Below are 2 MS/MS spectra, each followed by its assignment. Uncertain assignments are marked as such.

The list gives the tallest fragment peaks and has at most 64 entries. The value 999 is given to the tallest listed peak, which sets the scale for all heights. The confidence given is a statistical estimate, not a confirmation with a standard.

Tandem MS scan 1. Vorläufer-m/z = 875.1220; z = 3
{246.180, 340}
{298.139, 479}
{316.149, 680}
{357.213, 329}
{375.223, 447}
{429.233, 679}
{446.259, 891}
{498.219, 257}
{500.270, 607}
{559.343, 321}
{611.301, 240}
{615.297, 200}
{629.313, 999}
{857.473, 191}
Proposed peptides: unidentified
Neutral mass: 2622.344 Da

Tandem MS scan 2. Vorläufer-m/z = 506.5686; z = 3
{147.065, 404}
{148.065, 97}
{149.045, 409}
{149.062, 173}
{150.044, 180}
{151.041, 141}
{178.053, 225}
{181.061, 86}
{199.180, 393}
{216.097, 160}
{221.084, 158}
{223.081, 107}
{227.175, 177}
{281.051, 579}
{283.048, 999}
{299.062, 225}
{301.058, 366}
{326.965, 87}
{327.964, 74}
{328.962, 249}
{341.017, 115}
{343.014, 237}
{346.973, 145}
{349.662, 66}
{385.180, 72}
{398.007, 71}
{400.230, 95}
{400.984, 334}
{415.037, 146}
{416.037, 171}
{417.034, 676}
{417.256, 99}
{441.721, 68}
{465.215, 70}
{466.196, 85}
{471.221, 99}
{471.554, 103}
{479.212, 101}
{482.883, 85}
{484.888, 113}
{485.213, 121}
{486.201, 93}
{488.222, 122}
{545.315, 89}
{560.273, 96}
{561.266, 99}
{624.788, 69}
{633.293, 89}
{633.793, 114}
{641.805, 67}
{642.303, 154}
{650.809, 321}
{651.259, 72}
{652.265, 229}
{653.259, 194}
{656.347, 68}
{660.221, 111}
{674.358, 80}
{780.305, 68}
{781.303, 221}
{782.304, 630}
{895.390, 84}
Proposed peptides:
1. SQYEQLAEQNRK and an aluminium ion in place of three protons (+23.958 Da), position not fixed by the fragments	tentative, 40%
Neutral mass: 1516.684 Da
Matched peaks:
{147.065, 404} (unknown)
{148.065, 97} (unknown)
{149.045, 409} (unknown)
{149.062, 173} (unknown)
{150.044, 180} (unknown)
{151.041, 141} (unknown)
{178.053, 225} (unknown)
{181.061, 86} (unknown)
{199.180, 393} (unknown)
{216.097, 160} (b2)
{221.084, 158} (unknown)
{223.081, 107} (unknown)
{227.175, 177} (unknown)
{281.051, 579} (unknown)
{283.048, 999} (unknown)
{299.062, 225} (unknown)
{301.058, 366} (unknown)
{326.965, 87} (unknown)
{327.964, 74} (unknown)
{328.962, 249} (unknown)
{341.017, 115} (unknown)
{343.014, 237} (unknown)
{346.973, 145} (unknown)
{349.662, 66} (y5²⁺)
{385.180, 72} (y6²⁺)
{398.007, 71} (unknown)
{400.230, 95} (y3-NH3)
{400.984, 334} (unknown)
{415.037, 146} (unknown)
{416.037, 171} (unknown)
{417.034, 676} (unknown)
{417.256, 99} (y3)
{441.721, 68} (y7²⁺)
{465.215, 70} (unknown)
{466.196, 85} (unknown)
{471.221, 99} (unknown)
{471.554, 103} (unknown)
{479.212, 101} (unknown)
{482.883, 85} (unknown)
{484.888, 113} (unknown)
{485.213, 121} (unknown)
{486.201, 93} (unknown)
{488.222, 122} (unknown)
{545.315, 89} (y4)
{560.273, 96} (unknown)
{561.266, 99} (y9-H2O²⁺)
{624.788, 69} (unknown)
{633.293, 89} (unknown)
{633.793, 114} (unknown)
{641.805, 67} (unknown)
{642.303, 154} (unknown)
{650.809, 321} (unknown)
{651.259, 72} (unknown)
{652.265, 229} (unknown)
{653.259, 194} (unknown)
{656.347, 68} (unknown)
{660.221, 111} (unknown)
{674.358, 80} (unknown)
{780.305, 68} (unknown)
{781.303, 221} (unknown)
{782.304, 630} (unknown)
{895.390, 84} (unknown)

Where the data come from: Proteins briefly run into SDS-PAGE, excised as a single band, trypsin-digested; peptides analysed by LC-MS/MS on an Orbitrap Astral. The peptides result from digestion with trypsin. Spectra were acquired on Orbitrap Astral.